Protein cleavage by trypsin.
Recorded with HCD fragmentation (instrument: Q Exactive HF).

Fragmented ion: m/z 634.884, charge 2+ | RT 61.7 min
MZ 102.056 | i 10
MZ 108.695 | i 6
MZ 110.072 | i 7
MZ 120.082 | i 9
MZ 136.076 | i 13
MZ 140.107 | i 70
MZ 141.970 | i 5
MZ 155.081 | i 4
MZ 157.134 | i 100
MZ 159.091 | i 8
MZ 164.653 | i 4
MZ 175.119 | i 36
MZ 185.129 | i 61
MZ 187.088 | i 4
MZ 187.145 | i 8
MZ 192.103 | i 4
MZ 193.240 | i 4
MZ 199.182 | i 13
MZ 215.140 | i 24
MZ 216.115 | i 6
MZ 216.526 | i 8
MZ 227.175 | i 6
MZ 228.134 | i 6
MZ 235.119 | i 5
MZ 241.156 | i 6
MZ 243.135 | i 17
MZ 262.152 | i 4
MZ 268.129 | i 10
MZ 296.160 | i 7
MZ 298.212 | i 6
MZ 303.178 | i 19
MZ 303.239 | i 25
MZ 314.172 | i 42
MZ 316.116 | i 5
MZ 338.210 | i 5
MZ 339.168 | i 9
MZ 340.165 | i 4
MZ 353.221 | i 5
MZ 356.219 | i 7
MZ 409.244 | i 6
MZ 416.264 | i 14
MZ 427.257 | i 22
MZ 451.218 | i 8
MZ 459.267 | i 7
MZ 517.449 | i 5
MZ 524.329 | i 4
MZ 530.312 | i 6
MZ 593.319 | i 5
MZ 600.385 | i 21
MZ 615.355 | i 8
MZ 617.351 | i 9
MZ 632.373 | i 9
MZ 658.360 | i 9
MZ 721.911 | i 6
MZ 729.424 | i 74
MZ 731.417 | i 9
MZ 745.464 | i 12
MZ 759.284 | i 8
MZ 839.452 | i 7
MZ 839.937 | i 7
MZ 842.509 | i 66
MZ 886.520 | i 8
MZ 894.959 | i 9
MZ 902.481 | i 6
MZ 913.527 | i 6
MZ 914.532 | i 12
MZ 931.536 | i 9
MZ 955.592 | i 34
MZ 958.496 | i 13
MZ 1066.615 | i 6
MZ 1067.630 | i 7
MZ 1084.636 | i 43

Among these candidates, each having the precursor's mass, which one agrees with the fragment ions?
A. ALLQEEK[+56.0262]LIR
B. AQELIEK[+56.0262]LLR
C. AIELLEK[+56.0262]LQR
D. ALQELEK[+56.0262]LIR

Option C. Matched b and y fragment ions: 4 for A, 1 for B, 11 for C and 3 for D.

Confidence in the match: 0.90
Fragment ions:
175.119	y1
303.178	y2
416.264	y3
600.385	y4
729.424	y5
842.509	y6
955.592	y7
1084.636	y8
185.129	b2
314.172	b3
427.257	b4
296.160	b3-18
409.244	b4-18
157.134	a2
199.182	internal LL-28
215.140	internal IE-28
227.175	internal LL
243.135	internal IE
298.212	internal K[+56.0262]L
338.210	internal IEL-18
356.219	internal IEL
102.056	imm(E)